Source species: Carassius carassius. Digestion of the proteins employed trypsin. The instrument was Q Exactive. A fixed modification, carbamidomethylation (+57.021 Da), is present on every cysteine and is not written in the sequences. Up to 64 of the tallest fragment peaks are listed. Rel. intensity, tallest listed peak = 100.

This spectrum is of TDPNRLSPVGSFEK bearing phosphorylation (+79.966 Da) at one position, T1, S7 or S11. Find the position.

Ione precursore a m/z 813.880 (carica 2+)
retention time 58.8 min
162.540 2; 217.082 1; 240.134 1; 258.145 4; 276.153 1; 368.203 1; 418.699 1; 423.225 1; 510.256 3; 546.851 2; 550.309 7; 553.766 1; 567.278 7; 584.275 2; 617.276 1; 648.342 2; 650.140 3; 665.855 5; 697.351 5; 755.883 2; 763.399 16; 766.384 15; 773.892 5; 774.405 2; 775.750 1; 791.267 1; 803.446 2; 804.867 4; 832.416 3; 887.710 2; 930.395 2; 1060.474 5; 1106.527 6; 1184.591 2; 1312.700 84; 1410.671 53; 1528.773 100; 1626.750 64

The site is S7, and the peptide is written TDPNRLS(+79.97)PVGSFEK. A fit to y5+ at 567.278, y7+ at 763.399 and b9+ at 1060.474 is obtained with S7 and not with S11. Take b5+ at 584.275, b6+ at 697.351 and y12+ at 1410.671: this evidence fits S7 and not T1.

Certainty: firm
Ions assigned:
y2+: 276.153
y3+: 423.225
y4+: 510.256
y5+: 567.278
y7+: 763.399
y8+: 930.395
y12+: 1410.671
b2+: 217.082
b5+: 584.275
b6+: 697.351
b9+: 1060.474
y2-H2O+: 258.145
y6-H2O+: 648.342
y8-H3PO4+: 832.416
y12-H3PO4+: 1312.700
b7-H3PO4+: 766.384
p-H2O++: 804.867
p+: 1626.750
internal PNR: 368.203